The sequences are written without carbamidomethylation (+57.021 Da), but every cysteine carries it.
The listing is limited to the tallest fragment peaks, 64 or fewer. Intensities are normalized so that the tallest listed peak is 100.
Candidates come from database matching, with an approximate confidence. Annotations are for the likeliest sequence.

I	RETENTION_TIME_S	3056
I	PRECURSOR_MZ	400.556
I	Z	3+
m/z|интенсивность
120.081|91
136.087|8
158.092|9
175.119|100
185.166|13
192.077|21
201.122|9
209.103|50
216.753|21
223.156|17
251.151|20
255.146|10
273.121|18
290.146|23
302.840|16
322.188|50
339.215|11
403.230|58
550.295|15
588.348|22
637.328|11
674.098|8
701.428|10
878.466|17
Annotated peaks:
- y1 +R, 175.12
- y2 +D, 290.15
- y3 +I, 403.23
- y4 +F, 550.30
- y5 +S, 637.33
- y7 +LQ, 878.47
- b3 +IAH, 322.19
- y1-NH3, 158.09
- y2-NH3, 273.12
- internal AH, 209.10
- internal HL-CO, 223.16
- internal HL, 251.15
- immonium F, 120.08
Candidate sequences:
1. IAHLQSFIDR	99%
Modified residues: none | Elemental formula: C54H86N16O15 | Monoisotopic mass: 1198.6459 Da | Source protein: Probable ATP-binding protein YheS (PMI2807, B4EYX1) | Species: Proteus mirabilis | Order not shown by the fragments: I1-H3, L4-Q5

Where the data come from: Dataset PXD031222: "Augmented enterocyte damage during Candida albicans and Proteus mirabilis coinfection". The study covers Candida albicans and Proteus mirabilis HI4320. The sample: strain: HI4320; medium: KBM cell culture medium; treatment: none (unconditioned medium); time: 5 h. The protein sample was treated with trypsin for digestion. Instrument = Q Exactive HF.